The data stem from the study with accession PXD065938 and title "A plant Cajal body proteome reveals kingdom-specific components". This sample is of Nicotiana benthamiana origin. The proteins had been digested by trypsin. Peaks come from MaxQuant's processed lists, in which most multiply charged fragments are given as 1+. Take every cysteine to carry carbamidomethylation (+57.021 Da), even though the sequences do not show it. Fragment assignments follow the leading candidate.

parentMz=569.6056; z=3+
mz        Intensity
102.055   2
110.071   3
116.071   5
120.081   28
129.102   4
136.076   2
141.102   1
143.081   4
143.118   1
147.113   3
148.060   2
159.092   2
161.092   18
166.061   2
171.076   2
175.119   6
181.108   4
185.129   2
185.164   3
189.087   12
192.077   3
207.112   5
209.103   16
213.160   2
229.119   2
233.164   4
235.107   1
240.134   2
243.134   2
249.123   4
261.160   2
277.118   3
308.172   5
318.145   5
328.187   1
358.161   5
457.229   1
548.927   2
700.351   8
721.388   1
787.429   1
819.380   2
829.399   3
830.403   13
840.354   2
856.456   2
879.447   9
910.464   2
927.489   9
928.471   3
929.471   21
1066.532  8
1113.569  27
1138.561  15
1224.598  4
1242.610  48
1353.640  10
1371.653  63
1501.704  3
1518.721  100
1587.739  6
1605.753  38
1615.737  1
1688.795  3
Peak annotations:
ion	m/z
y1	175.119
y6	700.351
y7	856.456
y8	927.489
y9	1113.569
y10	1242.610
y11	1371.653
y12	1518.721
y13	1605.753
b2	189.087
y8-NH3	910.464
y10-H2O	1224.598
y11-H2O	1353.640
y12-NH3	1501.704
y13-H2O	1587.739
b2-H2O	171.076
b3-H2O	318.145
a2	161.092
int(SF-CO)	207.112
int(SF)	235.107
int(FE-CO)	249.123
int(FE)	277.118
imm E	102.055
imm H	110.071
imm F	120.081
imm W	159.092
Candidate: TSFEEWARPGHFSR (high)
Mods: none
Formula: C77H107N23O22
Monoisotopic mass: 1705.7961 Da
Cleavages seen: 9 of 13
Precursor neutral mass: 1705.795 Da
Order not fixed by the main ion series: P9-S13